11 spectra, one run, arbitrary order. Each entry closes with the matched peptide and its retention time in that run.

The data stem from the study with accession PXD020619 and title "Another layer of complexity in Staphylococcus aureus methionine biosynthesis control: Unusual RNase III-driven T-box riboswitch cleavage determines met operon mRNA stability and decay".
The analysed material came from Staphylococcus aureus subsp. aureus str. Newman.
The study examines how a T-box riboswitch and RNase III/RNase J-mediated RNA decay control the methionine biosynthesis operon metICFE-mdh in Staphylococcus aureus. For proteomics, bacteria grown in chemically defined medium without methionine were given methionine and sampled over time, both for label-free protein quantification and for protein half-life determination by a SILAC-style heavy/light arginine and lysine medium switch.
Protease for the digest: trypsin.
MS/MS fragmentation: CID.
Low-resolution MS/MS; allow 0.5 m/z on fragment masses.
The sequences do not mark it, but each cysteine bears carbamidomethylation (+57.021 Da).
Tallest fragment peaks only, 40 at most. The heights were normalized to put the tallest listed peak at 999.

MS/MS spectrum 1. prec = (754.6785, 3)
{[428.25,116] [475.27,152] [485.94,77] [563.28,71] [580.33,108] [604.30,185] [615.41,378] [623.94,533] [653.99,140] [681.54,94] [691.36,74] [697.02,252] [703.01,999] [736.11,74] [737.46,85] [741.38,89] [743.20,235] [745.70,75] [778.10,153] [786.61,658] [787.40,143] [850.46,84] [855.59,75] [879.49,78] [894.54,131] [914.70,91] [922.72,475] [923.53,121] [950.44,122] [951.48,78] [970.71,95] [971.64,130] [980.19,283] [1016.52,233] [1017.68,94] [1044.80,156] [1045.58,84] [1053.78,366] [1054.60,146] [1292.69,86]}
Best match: GVFDGSKPIDFEDNHEWNR
Reliability: 99%
Other contenders: n/a
Interpreted peaks: y6++ (428.25) | y3 (475.27) | y7++ (485.94) | b6 (563.28) | y4 (604.30) | y15+++ (615.41) | y9++ (623.94) | y16+++ (653.99) | y10++ (681.54) | b7 (691.36) | y17+++ (703.01) | y18+++ (736.11) | y5 (741.38) | y12++ (786.61) | y13++ (850.46) | y6 (855.59) | y15++ (922.72) | y16++ (980.19) | b10 (1016.52) | b10 13C (1017.68) | b18++ or y17-H2O++ (1044.80) | y17++ (1053.78) | b12 (1292.69)
Recorded at 86.8 min

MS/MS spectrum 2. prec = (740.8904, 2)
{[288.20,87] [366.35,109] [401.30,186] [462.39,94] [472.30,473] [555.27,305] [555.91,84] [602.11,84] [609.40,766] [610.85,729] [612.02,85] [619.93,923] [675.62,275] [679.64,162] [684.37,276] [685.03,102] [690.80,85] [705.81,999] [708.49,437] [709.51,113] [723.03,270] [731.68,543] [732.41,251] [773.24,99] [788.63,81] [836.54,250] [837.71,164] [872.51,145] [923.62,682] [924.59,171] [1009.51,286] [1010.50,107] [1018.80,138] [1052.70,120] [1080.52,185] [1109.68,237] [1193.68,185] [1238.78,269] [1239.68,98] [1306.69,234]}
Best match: IEEGESQVHALLR
Reliability: 99%
Other contenders: n/a
Interpreted peaks: y2 (288.20) | y3 (401.30) | y8++ (462.39) | y4 (472.30) | y10++ (555.27) | y5 (609.40) | y11-H2O++ (610.85) | y11++ (619.93) | y12++ (684.37) | y6 (708.49) | y6 13C (709.51) | parent-H2O++ (731.68) | b7 (773.24) | y7 (836.54) | y7 13C (837.71) | b8 (872.51) | y8 (923.62) | y8 13C (924.59) | b9 (1009.51) | b9 13C (1010.50) | y9 (1052.70) | b10 (1080.52) | y10 (1109.68) | b11 (1193.68) | y11 (1238.78) | y11 13C (1239.68) | b12 (1306.69)
Recorded at 53.7 min

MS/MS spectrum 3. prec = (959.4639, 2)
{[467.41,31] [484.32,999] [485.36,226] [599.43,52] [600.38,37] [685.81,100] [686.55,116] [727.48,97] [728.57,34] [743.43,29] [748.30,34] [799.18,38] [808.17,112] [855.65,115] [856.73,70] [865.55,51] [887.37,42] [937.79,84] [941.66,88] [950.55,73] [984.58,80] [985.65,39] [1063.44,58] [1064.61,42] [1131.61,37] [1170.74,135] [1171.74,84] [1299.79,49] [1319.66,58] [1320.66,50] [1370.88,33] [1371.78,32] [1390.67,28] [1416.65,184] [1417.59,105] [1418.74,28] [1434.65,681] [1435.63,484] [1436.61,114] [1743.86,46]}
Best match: TSDEDAEWEKKDPLVR
Reliability: 99%
Other contenders: n/a
Interpreted peaks: y4-NH3 (467.41) | y4 (484.32) | y4 13C (485.36) | y5 (599.43) | y11++ (685.81) | y6 (727.48) | y6 13C (728.57) | y12++ (743.43) | b7 (748.30) | y13++ (808.17) | y7 (855.65) | y7 13C (856.73) | y14++ (865.55) | parent-H2O++ (950.55) | y8 (984.58) | y8 13C (985.65) | b9 (1063.44) | b9 13C (1064.61) | y9 (1170.74) | y9 13C (1171.74) | y10 (1299.79) | b11 (1319.66) | b11 13C (1320.66) | y11 (1370.88) | y11 13C (1371.78) | b12-H2O (1416.65) | b12 (1434.65) | b12 13C (1435.63) | b15 (1743.86)
Recorded at 51.8 min

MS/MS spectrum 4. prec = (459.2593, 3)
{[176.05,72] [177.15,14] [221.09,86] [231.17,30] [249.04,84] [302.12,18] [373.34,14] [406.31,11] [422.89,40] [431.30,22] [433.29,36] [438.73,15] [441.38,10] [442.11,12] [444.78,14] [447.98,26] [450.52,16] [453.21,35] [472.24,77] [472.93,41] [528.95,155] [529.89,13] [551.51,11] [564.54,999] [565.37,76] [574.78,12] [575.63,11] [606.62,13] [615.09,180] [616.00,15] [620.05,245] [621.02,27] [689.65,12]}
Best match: FTALVVVGDKNGR
Reliability: 99%
Other contenders: n/a
Interpreted peaks: a2 (221.09) | b2-H2O (231.17) | b2 (249.04) | y8++ (422.89) | b4 (433.29) | y9++ (472.24) | y10++ (528.95) | y11++ (564.54) | y12++ (615.09)
Recorded at 56.3 min

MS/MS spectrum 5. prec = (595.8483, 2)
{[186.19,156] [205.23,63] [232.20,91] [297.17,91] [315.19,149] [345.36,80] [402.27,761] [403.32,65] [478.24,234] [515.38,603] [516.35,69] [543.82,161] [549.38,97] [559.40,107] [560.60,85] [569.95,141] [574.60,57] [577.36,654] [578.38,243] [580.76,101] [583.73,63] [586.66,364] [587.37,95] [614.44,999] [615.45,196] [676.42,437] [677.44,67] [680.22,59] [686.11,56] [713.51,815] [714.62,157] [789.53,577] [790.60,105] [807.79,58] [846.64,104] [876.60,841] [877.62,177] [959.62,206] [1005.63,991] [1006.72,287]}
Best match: GKEYVVIGLGR
Reliability: 99%
Other contenders: n/a
Interpreted peaks: b2 (186.19) | y2 (232.20) | b3-H2O (297.17) | b3 (315.19) | y3 (345.36) | y4 (402.27) | y4 13C (403.32) | b4 (478.24) | y5 (515.38) | y5 13C (516.35) | a5 (549.38) | b5-H2O (559.40) | b5 (577.36) | b5 13C (578.38) | parent-H2O++ (586.66) | y6 (614.44) | y6 13C (615.45) | b6 (676.42) | b6 13C (677.44) | y7 (713.51) | y7 13C (714.62) | b7 (789.53) | b7 13C (790.60) | b8 (846.64) | y8 (876.60) | y8 13C (877.62) | b9 (959.62) | y9 (1005.63) | y9 13C (1006.72)
Recorded at 53.8 min

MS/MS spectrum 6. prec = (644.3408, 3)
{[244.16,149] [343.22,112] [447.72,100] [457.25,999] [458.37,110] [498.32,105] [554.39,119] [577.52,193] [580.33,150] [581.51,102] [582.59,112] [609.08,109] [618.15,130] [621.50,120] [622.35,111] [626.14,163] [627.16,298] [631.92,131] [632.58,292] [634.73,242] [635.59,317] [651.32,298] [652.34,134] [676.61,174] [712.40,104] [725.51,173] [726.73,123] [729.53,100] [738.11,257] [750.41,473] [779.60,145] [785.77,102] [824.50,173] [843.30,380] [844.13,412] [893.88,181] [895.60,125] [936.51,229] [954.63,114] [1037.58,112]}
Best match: RSVNPPKDTWVAFATNK
Reliability: 99%
Other contenders: n/a
Interpreted peaks: b2 (244.16) | b3 (343.22) | b8++ (447.72) | b4 (457.25) | b4 13C (458.37) | b9++ (498.32) | b5 (554.39) | y5 (580.33) | b11-H2O++ or y11-H2O++ (631.92) | y6 or b6 (651.32) | b12++ (676.61) | y13++ (738.11) | y7 (750.41) | b7 (779.60) | y15++ (844.13) | y8 (936.51) | y9 (1037.58)
Recorded at 52.9 min

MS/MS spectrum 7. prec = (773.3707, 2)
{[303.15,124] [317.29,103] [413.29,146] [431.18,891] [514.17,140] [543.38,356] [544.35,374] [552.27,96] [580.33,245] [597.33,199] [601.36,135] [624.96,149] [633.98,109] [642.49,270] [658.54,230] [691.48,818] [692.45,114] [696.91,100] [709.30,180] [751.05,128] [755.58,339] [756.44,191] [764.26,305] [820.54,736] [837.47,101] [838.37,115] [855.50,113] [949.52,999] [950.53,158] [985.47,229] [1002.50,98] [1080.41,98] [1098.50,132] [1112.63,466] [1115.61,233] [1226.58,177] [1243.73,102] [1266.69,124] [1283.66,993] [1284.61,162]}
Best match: YVGNYEEFIQQR
Reliability: 99%
Other contenders: n/a
Interpreted peaks: y2 (303.15) | y3-H2O (413.29) | y3 (431.18) | y4 (544.35) | b5-NH3 (580.33) | b5 (597.33) | y10++ (642.49) | y5 (691.48) | y5 13C (692.45) | b6-NH3 (709.30) | parent-H2O++ (764.26) | y6 (820.54) | b7-H2O (837.47) | b7-NH3 (838.37) | b7 (855.50) | y7 (949.52) | y7 13C (950.53) | b8-NH3 (985.47) | b8 (1002.50) | b9-NH3 (1098.50) | y8 (1112.63) | b9 (1115.61) | y9 or b10-NH3 (1226.58) | b10 (1243.73) | y10-NH3 (1266.69) | y10 (1283.66) | y10 13C (1284.61)
Recorded at 75.2 min

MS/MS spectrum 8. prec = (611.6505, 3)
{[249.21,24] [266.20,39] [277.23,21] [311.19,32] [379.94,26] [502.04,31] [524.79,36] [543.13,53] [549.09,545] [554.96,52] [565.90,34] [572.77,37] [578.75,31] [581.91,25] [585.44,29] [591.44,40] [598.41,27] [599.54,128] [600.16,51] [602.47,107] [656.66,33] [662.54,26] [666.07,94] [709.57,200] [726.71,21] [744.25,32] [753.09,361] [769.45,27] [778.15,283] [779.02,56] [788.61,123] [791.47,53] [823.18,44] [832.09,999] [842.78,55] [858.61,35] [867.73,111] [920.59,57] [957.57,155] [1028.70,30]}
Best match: VASASSLSQDEVKELNR
Reliability: 99%
Other contenders: n/a
Interpreted peaks: y4++ (266.20) | b4-H2O (311.19) | y6++ (379.94) | y8++ (502.04) | y15-H2O+++ (549.09) | y9++ (565.90) | b7-H2O (598.41) | y11++ (666.07) | y12++ (709.57) | y13++ (753.09) | y14++ (788.61) | y15++ (832.09) | y16++ (867.73)
Recorded at 48.2 min

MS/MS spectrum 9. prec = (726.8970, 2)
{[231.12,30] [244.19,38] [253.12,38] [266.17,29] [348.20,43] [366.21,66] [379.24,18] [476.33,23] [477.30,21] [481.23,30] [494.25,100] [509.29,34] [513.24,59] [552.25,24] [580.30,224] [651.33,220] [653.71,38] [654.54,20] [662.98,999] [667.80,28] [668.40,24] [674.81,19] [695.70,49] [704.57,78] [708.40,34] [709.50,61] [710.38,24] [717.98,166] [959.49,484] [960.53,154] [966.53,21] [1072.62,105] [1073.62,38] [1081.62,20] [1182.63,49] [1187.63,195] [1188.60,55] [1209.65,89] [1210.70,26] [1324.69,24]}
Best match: KHDIPVYINEPK
Reliability: 99%
Other contenders: n/a
Interpreted peaks: y2 (244.19) | b2 (266.17) | b4-H2O (476.33) | b4 (494.25) | y11++ (662.98) | parent-H2O++ (717.98) | y8 (959.49) | y8 13C (960.53) | b8 (966.53) | y9 (1072.62) | y9 13C (1073.62) | y10 (1187.63) | y10 13C (1188.60) | b10 (1209.65) | b10 13C (1210.70) | y11 (1324.69)
Recorded at 35.8 min

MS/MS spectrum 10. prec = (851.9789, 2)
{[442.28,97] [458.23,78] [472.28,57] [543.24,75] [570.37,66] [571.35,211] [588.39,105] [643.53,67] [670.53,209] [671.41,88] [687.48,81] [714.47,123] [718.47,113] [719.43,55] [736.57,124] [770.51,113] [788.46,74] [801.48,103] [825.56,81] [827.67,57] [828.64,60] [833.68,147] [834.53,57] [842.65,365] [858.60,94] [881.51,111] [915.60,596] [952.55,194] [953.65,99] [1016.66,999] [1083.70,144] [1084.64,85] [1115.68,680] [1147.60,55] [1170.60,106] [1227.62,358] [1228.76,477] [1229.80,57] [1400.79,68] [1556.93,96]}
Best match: VNGGFIVTGGSANLLGVK
Reliability: 99%
Other contenders: n/a
Interpreted peaks: b5-NH3 (458.23) | b6-H2O (570.37) | b6-NH3 (571.35) | b6 (588.39) | y6 (643.53) | b7-NH3 (670.53) | b7-NH3 13C (671.41) | b7 (687.48) | y7 (714.47) | y16-H2O++ (736.57) | b8-H2O (770.51) | b8 (788.46) | y8 (801.48) | b9-H2O (827.67) | b9-NH3 (828.64) | parent-H2O++ (842.65) | y9 (858.60) | y10 (915.60) | y11 (1016.66) | y12 (1115.68) | y13 (1228.76) | y13 13C (1229.80) | b15 (1400.79) | b17 (1556.93)
Recorded at 98.0 min

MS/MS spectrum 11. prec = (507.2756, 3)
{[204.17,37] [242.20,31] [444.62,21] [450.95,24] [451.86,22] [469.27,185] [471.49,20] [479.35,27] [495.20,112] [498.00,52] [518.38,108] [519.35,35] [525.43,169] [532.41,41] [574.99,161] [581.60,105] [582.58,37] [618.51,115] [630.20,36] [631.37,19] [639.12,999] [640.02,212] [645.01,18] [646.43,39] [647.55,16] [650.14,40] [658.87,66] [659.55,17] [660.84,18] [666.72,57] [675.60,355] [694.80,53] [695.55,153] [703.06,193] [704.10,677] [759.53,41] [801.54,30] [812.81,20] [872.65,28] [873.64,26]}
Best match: IGNSVFKIENVDGK
Reliability: 99%
Other contenders: n/a
Interpreted peaks: y2 (204.17) | b9++ (495.20) | y9++ (525.43) | y5 (532.41) | y10++ (574.99) | b6 or y11++ (618.51) | b12++ (658.87) | y12++ (675.60) | y13++ (704.10)
Recorded at 61.5 min